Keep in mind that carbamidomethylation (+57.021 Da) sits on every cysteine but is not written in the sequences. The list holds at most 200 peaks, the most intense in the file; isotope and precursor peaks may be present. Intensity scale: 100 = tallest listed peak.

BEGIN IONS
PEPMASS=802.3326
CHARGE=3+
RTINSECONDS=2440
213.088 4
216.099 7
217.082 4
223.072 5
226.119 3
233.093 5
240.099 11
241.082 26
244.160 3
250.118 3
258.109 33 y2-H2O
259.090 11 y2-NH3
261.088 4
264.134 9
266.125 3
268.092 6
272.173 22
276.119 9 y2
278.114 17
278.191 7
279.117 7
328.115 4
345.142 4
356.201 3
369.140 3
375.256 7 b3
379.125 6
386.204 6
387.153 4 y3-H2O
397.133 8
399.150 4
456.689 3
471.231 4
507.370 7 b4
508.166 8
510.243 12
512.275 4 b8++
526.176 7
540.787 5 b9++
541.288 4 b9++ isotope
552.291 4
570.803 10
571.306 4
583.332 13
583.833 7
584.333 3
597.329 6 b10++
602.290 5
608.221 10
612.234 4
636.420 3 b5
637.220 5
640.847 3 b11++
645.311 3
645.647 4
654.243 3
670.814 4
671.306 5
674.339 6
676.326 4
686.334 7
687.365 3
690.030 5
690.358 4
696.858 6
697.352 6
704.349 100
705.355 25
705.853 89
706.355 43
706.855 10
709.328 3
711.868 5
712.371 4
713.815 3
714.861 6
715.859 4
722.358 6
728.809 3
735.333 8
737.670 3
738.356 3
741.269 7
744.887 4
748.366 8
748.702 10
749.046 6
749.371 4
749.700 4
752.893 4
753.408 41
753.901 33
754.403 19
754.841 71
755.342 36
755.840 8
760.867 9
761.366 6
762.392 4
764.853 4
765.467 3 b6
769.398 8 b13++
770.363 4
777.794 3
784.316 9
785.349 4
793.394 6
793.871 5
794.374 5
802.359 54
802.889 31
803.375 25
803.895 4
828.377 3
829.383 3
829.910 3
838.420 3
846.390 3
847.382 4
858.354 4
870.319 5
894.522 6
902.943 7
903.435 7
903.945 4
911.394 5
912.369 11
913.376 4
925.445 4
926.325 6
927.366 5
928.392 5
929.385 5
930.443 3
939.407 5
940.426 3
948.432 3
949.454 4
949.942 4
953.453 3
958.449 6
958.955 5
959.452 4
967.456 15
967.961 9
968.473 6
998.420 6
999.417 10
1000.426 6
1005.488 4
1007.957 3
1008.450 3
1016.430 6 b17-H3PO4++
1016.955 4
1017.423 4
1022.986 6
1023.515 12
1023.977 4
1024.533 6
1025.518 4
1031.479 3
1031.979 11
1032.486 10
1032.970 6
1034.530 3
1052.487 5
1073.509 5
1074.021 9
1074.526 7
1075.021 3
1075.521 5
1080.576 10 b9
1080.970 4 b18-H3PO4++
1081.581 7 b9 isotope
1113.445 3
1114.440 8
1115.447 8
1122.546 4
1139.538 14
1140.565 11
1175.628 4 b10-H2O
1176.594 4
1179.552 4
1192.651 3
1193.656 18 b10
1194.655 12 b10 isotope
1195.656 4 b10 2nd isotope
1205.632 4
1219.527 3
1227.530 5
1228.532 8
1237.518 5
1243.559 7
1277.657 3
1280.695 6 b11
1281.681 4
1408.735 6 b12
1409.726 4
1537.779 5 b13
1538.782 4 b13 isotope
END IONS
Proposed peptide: K[+4.0251]LEK[+4.0251]EEEEGISQES[+79.9663]S[+79.9663]EEEQ
Probability correct: 0.85
PTMs: a SILAC label on K1, a SILAC label on K4, phosphorylation on S14 and phosphorylation on S15 | Elemental formula: C90H139[2H]8N23O49P2 | Calculated mass: 2403.9695 Da | Intensity explained: 11% | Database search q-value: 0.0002 | Protein: High mobility group protein HMG-I/HMG-Y (HMGA1, P17096) | Location: 89-107 | Taxon: Homo sapiens | Stretches of unproven order: K1-E3, S14-E17, E18-Q19

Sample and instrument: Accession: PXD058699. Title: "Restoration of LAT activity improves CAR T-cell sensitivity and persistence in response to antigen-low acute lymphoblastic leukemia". The sample originates from Homo sapiens. Protease used: trypsin. Instrument: Q Exactive HF-X; fragmentation: HCD.